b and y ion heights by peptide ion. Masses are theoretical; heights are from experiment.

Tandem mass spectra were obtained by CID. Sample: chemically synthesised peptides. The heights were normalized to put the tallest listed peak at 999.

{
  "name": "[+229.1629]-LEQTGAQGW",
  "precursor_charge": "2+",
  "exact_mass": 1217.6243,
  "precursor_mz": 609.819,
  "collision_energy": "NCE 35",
  "peakList": [[205.10,130,"y1"],[262.12,304,"y2"],[343.25,33,"b1"],[390.18,152,"y3"],[461.21,54,"y4"],[472.30,109,"b2"],[518.24,76,"y5"],[600.36,999,"b3"],[619.28,98,"y6"],[701.40,119,"b4"],[747.34,43,"y7"],[758.42,98,"b5"],[829.46,358,"b6"],[876.38,54,"y8"],[957.52,749,"b7"],[1014.54,271,"b8"]]
}

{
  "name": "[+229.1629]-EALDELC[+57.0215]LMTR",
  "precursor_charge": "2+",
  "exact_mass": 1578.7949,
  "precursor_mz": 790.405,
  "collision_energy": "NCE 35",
  "peakList": [[359.21,200,"b1"],[407.21,30,"y3"],[430.25,180,"b2"],[520.29,40,"y4"],[543.33,170,"b3"],[611.30,10,"y10²⁺"],[658.36,999,"b4"],[680.32,90,"y5"],[793.41,30,"y6"],[900.49,150,"b6"],[922.45,759,"y7"],[1037.48,190,"y8"],[1060.52,170,"b7"],[1150.56,120,"y9"],[1173.60,140,"b8"],[1221.60,260,"y10"],[1304.64,70,"b9"],[1405.69,50,"b10"]]
}

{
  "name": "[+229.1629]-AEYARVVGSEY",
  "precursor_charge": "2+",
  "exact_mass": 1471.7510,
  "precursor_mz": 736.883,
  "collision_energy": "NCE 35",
  "peakList": [[301.21,80,"b1"],[410.73,180,"b5²⁺"],[430.25,220,"b2"],[455.18,20,"y4"],[460.26,40,"b6²⁺"],[509.80,120,"b7²⁺"],[538.31,90,"b8²⁺"],[554.25,30,"y5"],[581.82,120,"b9²⁺"],[593.31,110,"b3"],[646.35,999,"b10²⁺"],[653.31,30,"y6"],[664.35,70,"b4"],[809.42,40,"y7"],[820.45,60,"b5"],[880.45,90,"y8"],[919.52,40,"b6"],[1018.59,60,"b7"],[1043.52,310,"y9"],[1075.61,20,"b8"],[1162.64,20,"b9"],[1172.56,160,"y10"],[1291.68,20,"b10"]]
}

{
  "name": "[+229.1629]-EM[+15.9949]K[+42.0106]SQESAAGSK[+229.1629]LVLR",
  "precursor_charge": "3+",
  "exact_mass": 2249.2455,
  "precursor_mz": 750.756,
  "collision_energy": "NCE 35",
  "peakList": [[288.20,60,"y2"],[338.68,50,"b3²⁺"],[359.21,330,"b1"],[382.20,50,"b4²⁺"],[387.27,80,"y3"],[429.31,70,"y5²⁺"],[446.23,50,"b5²⁺"],[472.83,70,"y6²⁺"],[500.36,140,"y4"],[501.34,260,"y7²⁺"],[506.25,70,"b2"],[510.75,180,"b6²⁺"],[536.86,140,"y8²⁺"],[554.26,40,"b7²⁺"],[572.37,330,"y9²⁺"],[589.78,20,"b8²⁺"],[615.89,999,"y10²⁺"],[625.30,80,"b9²⁺"],[653.81,30,"b10²⁺"],[676.35,240,"b3"],[680.41,190,"y11²⁺"],[697.33,210,"b11²⁺"],[744.44,10,"y12²⁺"],[763.39,150,"b4"],[787.96,300,"y13²⁺"],[857.61,90,"y5"],[873.01,569,"y14²⁺"],[875.96,160,"b12²⁺"],[891.44,120,"b5"],[932.50,280,"b13²⁺"],[944.65,90,"y6"],[946.53,420,"y15²⁺"],[982.03,310,"b14²⁺"],[1001.67,400,"y7"],[1020.49,290,"b6"],[1038.57,939,"b15²⁺"],[1072.70,290,"y8"],[1107.52,60,"b7"],[1143.74,140,"y9"],[1178.56,40,"b8"],[1230.77,120,"y10"],[1249.59,50,"b9"],[1306.61,10,"b10"],[1359.82,40,"y11"],[1393.65,10,"b11"],[1487.87,10,"y12"],[1574.91,20,"y13"]]
}

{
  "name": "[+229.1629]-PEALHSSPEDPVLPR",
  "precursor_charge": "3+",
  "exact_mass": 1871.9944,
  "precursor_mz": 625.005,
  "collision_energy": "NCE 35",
  "peakList": [[272.17,40,"y2"],[385.26,40,"y3"],[389.23,240,"b5²⁺"],[432.74,290,"b6²⁺"],[456.27,60,"b2"],[461.75,180,"y8²⁺"],[476.26,160,"b7²⁺"],[484.32,30,"y4"],[505.27,40,"y9²⁺"],[524.78,20,"b8²⁺"],[527.30,110,"b3"],[548.79,30,"y10²⁺"],[581.38,939,"y5"],[589.31,130,"b9²⁺"],[617.31,50,"y11²⁺"],[640.39,390,"b4"],[646.82,999,"b10²⁺"],[695.35,30,"b11²⁺"],[696.40,110,"y6"],[709.38,50,"y13²⁺"],[744.88,50,"b12²⁺"],[773.90,10,"y14²⁺"],[777.45,130,"b5"],[801.42,70,"b13²⁺"],[825.45,40,"y7"],[849.95,50,"b14²⁺"],[864.48,50,"b6"],[922.50,430,"y8"],[951.51,80,"b7"],[1009.53,100,"y9"],[1048.56,20,"b8"],[1096.56,120,"y10"]]
}

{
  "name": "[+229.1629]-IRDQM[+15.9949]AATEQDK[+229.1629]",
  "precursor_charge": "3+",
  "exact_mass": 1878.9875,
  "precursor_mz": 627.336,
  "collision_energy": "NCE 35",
  "peakList": [[307.69,428,"b3²⁺"],[376.28,856,"y1"],[491.30,285,"y2"],[516.28,285,"b7²⁺"],[566.80,285,"b8²⁺"],[569.78,143,"y8²⁺"],[614.38,143,"b3"],[619.36,999,"y3"],[695.35,285,"b10²⁺"],[752.87,571,"b11²⁺"],[849.45,143,"y5"]]
}

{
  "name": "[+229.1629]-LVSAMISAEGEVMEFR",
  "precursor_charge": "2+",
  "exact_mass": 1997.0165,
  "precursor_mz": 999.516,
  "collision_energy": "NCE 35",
  "peakList": [[322.19,200,"y2"],[343.25,380,"b1"],[442.32,390,"b2"],[451.23,40,"y3"],[498.73,30,"y8²⁺"],[529.35,460,"b3"],[534.24,10,"y9²⁺"],[577.76,50,"y10²⁺"],[582.27,220,"y4"],[600.39,559,"b4"],[634.30,120,"y11²⁺"],[681.34,320,"y5"],[699.82,50,"y12²⁺"],[731.43,779,"b5"],[735.34,90,"y13²⁺"],[778.86,50,"y14²⁺"],[810.38,230,"y6"],[828.39,260,"y15²⁺"],[844.52,999,"b6"],[867.40,909,"y7"],[931.55,509,"b7"],[1002.59,40,"b8"],[1067.48,320,"y9"],[1131.63,460,"b9"],[1154.51,809,"y10"],[1188.65,140,"b10"],[1267.60,559,"y11"],[1317.69,260,"b11"],[1398.64,330,"y12"],[1416.76,160,"b12"],[1469.68,290,"y13"],[1547.80,100,"b13"],[1556.71,450,"y14"],[1655.78,380,"y15"],[1676.84,120,"b14"],[1823.91,80,"b15"]]
}